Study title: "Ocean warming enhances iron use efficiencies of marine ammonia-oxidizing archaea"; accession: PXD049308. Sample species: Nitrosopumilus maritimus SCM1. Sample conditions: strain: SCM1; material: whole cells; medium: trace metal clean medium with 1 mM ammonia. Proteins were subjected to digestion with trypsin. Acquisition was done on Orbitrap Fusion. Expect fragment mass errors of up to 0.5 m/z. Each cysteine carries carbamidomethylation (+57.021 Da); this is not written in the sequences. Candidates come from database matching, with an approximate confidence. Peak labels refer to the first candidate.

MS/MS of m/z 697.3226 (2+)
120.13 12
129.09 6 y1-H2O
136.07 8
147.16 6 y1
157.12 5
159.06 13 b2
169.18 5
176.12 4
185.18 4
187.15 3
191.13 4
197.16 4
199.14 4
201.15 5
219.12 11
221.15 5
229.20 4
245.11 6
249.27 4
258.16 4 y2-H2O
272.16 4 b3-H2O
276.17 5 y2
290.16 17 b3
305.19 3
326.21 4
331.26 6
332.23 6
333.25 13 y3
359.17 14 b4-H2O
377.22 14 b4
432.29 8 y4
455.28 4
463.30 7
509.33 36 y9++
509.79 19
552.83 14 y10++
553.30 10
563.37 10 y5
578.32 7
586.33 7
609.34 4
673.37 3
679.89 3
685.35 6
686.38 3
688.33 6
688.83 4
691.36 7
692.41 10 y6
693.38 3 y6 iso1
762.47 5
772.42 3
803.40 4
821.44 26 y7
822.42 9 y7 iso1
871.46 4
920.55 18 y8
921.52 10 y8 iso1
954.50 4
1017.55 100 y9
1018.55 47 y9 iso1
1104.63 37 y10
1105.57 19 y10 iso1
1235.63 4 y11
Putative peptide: TGMSPVEEMVGEK [very strong]
Mass error: +3.0 ppm | Protein: Oxidoreductase FAD/NAD(P)-binding domain protein (Nmar_0267, A9A335) | Species: Nitrosopumilus maritimus | Precursor neutral mass: 1392.631 Da | Stretches of unproven order: T1-G2